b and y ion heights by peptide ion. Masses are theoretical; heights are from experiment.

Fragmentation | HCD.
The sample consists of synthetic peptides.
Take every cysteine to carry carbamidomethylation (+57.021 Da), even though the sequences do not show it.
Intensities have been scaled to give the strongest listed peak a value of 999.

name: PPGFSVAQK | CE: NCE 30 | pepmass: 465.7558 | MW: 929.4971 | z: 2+
147.113 ... 290 "y1" / 195.113 ... 76 "b2" / 252.134 ... 39 "b3"
275.171 ... 80 "y2" / 346.208 ... 193 "y3" / 399.203 ... 76 "b4"
417.229 ... 999 "y8²⁺" / 445.277 ... 37 "y4" / 486.235 ... 82 "b5"
532.309 ... 100 "y5" / 585.303 ... 190 "b6" / 656.340 ... 266 "b7"
679.377 ... 90 "y6" / 736.399 ... 350 "y7" / 784.399 ... 126 "b8"
833.452 ... 912 "y8"

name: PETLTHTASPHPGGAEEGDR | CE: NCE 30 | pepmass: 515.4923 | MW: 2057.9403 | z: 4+
175.119 ... 160 "y1" / 227.103 ... 184 "b2" / 328.150 ... 55 "b3"
340.174 ... 74 "b6²⁺" / 347.167 ... 76 "y3" / 390.698 ... 46 "b7²⁺"
391.528 ... 28 "b11³⁺" / 426.217 ... 16 "b8²⁺" / 441.234 ... 30 "b4"
442.886 ... 22 "b13³⁺" / 444.196 ... 999 "y9²⁺" / 469.733 ... 77 "b9²⁺"
476.210 ... 95 "y4" / 506.562 ... 58 "y15³⁺" / 512.726 ... 73 "y10²⁺"
540.245 ... 44 "y16³⁺" / 542.282 ... 39 "b5" / 561.252 ... 60 "y11²⁺"
577.940 ... 19 "y17³⁺" / 586.788 ... 49 "b11²⁺" / 604.768 ... 44 "y12²⁺"
605.253 ... 87 "y5" / 611.622 ... 85 "y18³⁺" / 640.287 ... 78 "y13²⁺"
654.636 ... 59 "y19³⁺" / 676.290 ... 20 "y6" / 679.341 ... 34 "b6"
690.811 ... 141 "y14²⁺" / 733.311 ... 189 "y7" / 759.340 ... 36 "y15²⁺"
790.333 ... 388 "y8" / 885.408 ... 19 "b18²⁺" / 887.385 ... 362 "y9"
938.458 ... 49 "b9"

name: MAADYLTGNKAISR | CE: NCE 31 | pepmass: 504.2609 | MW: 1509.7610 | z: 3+
175.119 ... 62 "y1" / 203.085 ... 329 "b2" / 262.151 ... 80 "y2"
274.122 ... 70 "b3" / 344.709 ... 10 "y6²⁺" / 373.219 ... 25 "y7²⁺"
375.235 ... 56 "y3" / 389.149 ... 19 "b4" / 423.743 ... 181 "y8²⁺"
446.272 ... 133 "y4" / 480.285 ... 209 "y9²⁺" / 561.817 ... 338 "y10²⁺"
574.367 ... 69 "y5" / 619.330 ... 358 "y11²⁺" / 654.849 ... 999 "y12²⁺"
688.410 ... 55 "y6" / 690.367 ... 879 "y13²⁺" / 745.432 ... 288 "y7"
846.479 ... 491 "y8" / 959.563 ... 142 "y9" / 1122.627 ... 27 "y10"
1237.654 ... 10 "y11"

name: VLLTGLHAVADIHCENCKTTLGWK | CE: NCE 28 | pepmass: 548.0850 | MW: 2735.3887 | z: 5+
147.113 ... 187 "y1" / 213.160 ... 574 "b2" / 326.244 ... 48 "b3"
390.214 ... 40 "y3" / 497.263 ... 46 "y8²⁺" / 503.298 ... 64 "y4"
511.903 ... 199 "y12³⁺" / 549.597 ... 999 "y13³⁺" / 554.284 ... 48 "y9²⁺"
644.642 ... 111 "y16³⁺" / 668.321 ... 160 "y17³⁺" / 698.821 ... 203 "y11²⁺"
705.393 ... 193 "y6" / 714.007 ... 242 "y18³⁺" / 767.350 ... 122 "y12²⁺"
770.709 ... 310 "y20³⁺" / 804.391 ... 644 "y21³⁺" / 823.893 ... 77 "y13²⁺"
916.925 ... 92 "y15²⁺"

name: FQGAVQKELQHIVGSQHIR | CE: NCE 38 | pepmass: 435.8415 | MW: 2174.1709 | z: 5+
175.119 ... 694 "y1" / 213.135 ... 131 "y3²⁺" / 266.152 ... 37 "y7³⁺"
276.134 ... 147 "b2" / 288.203 ... 460 "y2" / 320.680 ... 97 "y5²⁺"
333.156 ... 122 "b3" / 349.191 ... 209 "y6²⁺" / 398.725 ... 121 "y7²⁺"
404.193 ... 51 "b4" / 425.262 ... 496 "y3" / 523.796 ... 118 "y9²⁺"
553.320 ... 137 "y4" / 640.353 ... 167 "y5" / 697.374 ... 959 "y6"
796.442 ... 999 "y7" / 909.526 ... 224 "y8" / 1046.585 ... 82 "y9"

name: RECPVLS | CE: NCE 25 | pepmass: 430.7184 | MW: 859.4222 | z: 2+
106.050 ... 161 "y1" / 219.134 ... 197 "y2" / 272.121 ... 74 "b4²⁺"
286.151 ... 21 "b2" / 321.655 ... 111 "b5²⁺" / 378.197 ... 9 "b6²⁺"
415.255 ... 3 "y4" / 446.182 ... 487 "b3" / 543.234 ... 17 "b4"
642.303 ... 999 "b5" / 755.387 ... 256 "b6"

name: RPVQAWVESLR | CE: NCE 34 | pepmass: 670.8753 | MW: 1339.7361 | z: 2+
175.119 ... 939 "y1" / 288.203 ... 99 "y2" / 369.706 ... 84 "b6²⁺"
375.235 ... 545 "y3" / 419.240 ... 40 "b7²⁺" / 481.288 ... 81 "b4"
483.761 ... 31 "b8²⁺" / 504.278 ... 32 "y4" / 527.277 ... 31 "b9²⁺"
552.325 ... 178 "b5" / 592.825 ... 42 "y10²⁺" / 603.346 ... 120 "y5"
738.405 ... 344 "b6" / 789.425 ... 151 "y6" / 837.473 ... 212 "b7"
860.462 ... 215 "y7" / 966.516 ... 462 "b8" / 988.521 ... 298 "y8"
1053.548 ... 311 "b9" / 1087.589 ... 124 "y9" / 1166.632 ... 229 "b10"
1184.642 ... 999 "y10"

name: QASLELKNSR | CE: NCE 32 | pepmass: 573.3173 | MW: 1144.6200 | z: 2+
175.119 ... 145 "y1" / 200.103 ... 339 "b2" / 262.151 ... 100 "y2"
287.135 ... 121 "b3" / 309.190 ... 31 "y5²⁺" / 373.711 ... 63 "y6²⁺"
376.194 ... 383 "y3" / 400.219 ... 23 "b4" / 430.253 ... 134 "y7²⁺"
473.769 ... 412 "y8²⁺" / 504.289 ... 611 "y4" / 509.288 ... 268 "y9²⁺"
529.262 ... 43 "b5" / 617.373 ... 836 "y5" / 642.346 ... 14 "b6"
746.416 ... 780 "y6" / 859.500 ... 309 "y7" / 946.532 ... 999 "y8"
1017.569 ... 158 "y9"

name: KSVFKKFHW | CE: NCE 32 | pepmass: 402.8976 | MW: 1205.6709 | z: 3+
205.097 ... 739 "y1" / 216.134 ... 64 "b2" / 309.163 ... 70 "y4²⁺"
342.156 ... 999 "y2" / 373.211 ... 104 "y5²⁺" / 446.745 ... 445 "y6²⁺"
462.271 ... 94 "b4" / 489.224 ... 319 "y3" / 501.798 ... 71 "b8²⁺"
539.795 ... 419 "y8²⁺" / 590.366 ... 105 "b5" / 617.319 ... 527 "y4"
745.414 ... 380 "y5" / 892.483 ... 492 "y6"

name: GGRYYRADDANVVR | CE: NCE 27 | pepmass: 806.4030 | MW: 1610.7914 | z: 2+
175.119 ... 252 "y1" / 271.151 ... 53 "b3" / 274.187 ... 36 "y2"
558.336 ... 866 "y5" / 671.331 ... 42 "y11²⁺" / 673.363 ... 999 "y6"
719.347 ... 113 "b13²⁺" / 753.379 ... 62 "b6" / 788.390 ... 573 "y7"
859.427 ... 80 "y8" / 939.443 ... 767 "b8" / 1054.470 ... 489 "b9"
1437.687 ... 99 "b13"

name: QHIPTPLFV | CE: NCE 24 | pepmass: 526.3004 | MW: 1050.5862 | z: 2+
118.086 ... 105 "y1" / 265.155 ... 631 "y2" / 266.125 ... 42 "b2"
337.685 ... 76 "b6²⁺" / 379.209 ... 232 "b3" / 394.227 ... 206 "b7²⁺"
467.761 ... 326 "b8²⁺" / 475.292 ... 131 "y4" / 577.309 ... 123 "b5"
787.446 ... 999 "b7" / 934.515 ... 175 "b8"

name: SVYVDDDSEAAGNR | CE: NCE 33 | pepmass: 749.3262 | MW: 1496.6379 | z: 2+
175.119 ... 52 "y1" / 187.108 ... 314 "b2" / 289.162 ... 22 "y2"
346.183 ... 135 "y3" / 350.171 ... 414 "b3" / 417.220 ... 133 "y4"
449.239 ... 24 "b4" / 488.258 ... 196 "y5" / 564.266 ... 6 "b5"
574.744 ... 10 "y11²⁺" / 617.300 ... 90 "y6" / 656.276 ... 18 "y12²⁺"
679.293 ... 3 "b6" / 704.332 ... 281 "y7" / 819.359 ... 212 "y8"
934.386 ... 275 "y9" / 1049.413 ... 999 "y10" / 1148.481 ... 430 "y11"
1311.545 ... 250 "y12"

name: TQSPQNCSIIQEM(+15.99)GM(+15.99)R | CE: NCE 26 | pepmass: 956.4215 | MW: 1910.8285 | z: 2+
175.119 ... 24 "y1" / 230.114 ... 114 "b2" / 317.146 ... 74 "b3"
322.154 ... 7 "y2" / 379.176 ... 61 "y3" / 414.198 ... 5 "b4"
526.211 ... 75 "y4" / 542.257 ... 31 "b5" / 655.254 ... 111 "y5"
656.300 ... 39 "b6" / 685.797 ... 7 "y11²⁺" / 749.826 ... 25 "y12²⁺"
783.312 ... 287 "y6" / 798.352 ... 999 "y13²⁺" / 816.331 ... 41 "b7"
841.868 ... 622 "y14²⁺" / 896.396 ... 232 "y7" / 903.362 ... 16 "b8"
905.898 ... 5 "y15²⁺" / 1009.481 ... 51 "y8" / 1016.447 ... 53 "b9"
1096.513 ... 120 "y9" / 1129.531 ... 57 "b10" / 1256.543 ... 77 "y10"
1370.586 ... 79 "y11" / 1498.645 ... 6 "y12" / 1595.698 ... 36 "y13"
1682.729 ... 22 "y14"

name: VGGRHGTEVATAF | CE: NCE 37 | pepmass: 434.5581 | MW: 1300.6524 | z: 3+
157.097 ... 21 "b2" / 166.086 ... 941 "y1" / 237.123 ... 90 "y2"
282.654 ... 32 "b6²⁺" / 333.178 ... 245 "b7²⁺" / 370.220 ... 64 "b4"
397.699 ... 999 "b8²⁺" / 447.233 ... 204 "b9²⁺" / 482.752 ... 38 "b10²⁺"
507.279 ... 30 "b5" / 564.300 ... 38 "b6" / 665.348 ... 43 "b7"
794.390 ... 557 "b8" / 795.388 ... 240 "y8" / 893.459 ... 65 "b9"
964.496 ... 27 "b10"